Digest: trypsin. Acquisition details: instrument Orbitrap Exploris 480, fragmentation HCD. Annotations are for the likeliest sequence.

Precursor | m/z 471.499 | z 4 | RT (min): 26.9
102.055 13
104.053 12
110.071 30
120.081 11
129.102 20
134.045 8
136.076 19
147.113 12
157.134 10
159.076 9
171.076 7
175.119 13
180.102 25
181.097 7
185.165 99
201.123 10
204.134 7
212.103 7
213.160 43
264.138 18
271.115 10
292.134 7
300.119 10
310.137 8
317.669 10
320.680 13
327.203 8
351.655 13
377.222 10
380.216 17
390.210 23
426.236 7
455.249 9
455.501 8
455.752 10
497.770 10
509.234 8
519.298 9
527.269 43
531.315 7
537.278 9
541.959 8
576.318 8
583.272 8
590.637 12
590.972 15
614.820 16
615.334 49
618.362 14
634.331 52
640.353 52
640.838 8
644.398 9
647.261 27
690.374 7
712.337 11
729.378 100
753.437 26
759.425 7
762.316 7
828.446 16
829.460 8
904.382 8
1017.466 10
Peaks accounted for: {"175.119": "y1 +R", "390.210": "y3 +TN", "527.269": "y4 +H", "264.138": "y4²⁺", "640.353": "y5 +L", "320.680": "y5²⁺", "753.437": "y6 +I", "377.222": "y6²⁺", "519.298": "y9²⁺ +GNI", "576.318": "y10²⁺ +N", "640.838": "y11²⁺ +E", "690.374": "y12²⁺ +V", "590.637": "y15³⁺ +M[+15.9949]DK", "1017.466": "b9", "509.234": "b9²⁺", "455.501": "precursor-CH4SO⁴⁺", "102.055": "immonium E", "104.053": "immonium M", "110.071": "immonium H", "455.752": "precursor-CH4SO⁴⁺ iso1", "590.972": "y15³⁺ iso1"}
Candidates, best first:
  LM[+15.9949]DKVENGNIILHTNR (99%)
PTMs: oxidation on M2; Chemical formula: C79H135N25O26S; Monoisotopic mass: 1881.9731 Da; Matched intensity: 31%; Bonds covered: 11 of 15; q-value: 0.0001; Precursor neutral mass: 1881.967 Da; Order taken from the database: M2-K4, G8-N9, T14-N15
Probably mixed in: LVNPEELK/2 at m/z 471.27, with y1 147.113, b2 213.160, b3 327.203, y5 615.334, y6 729.378, y7 828.446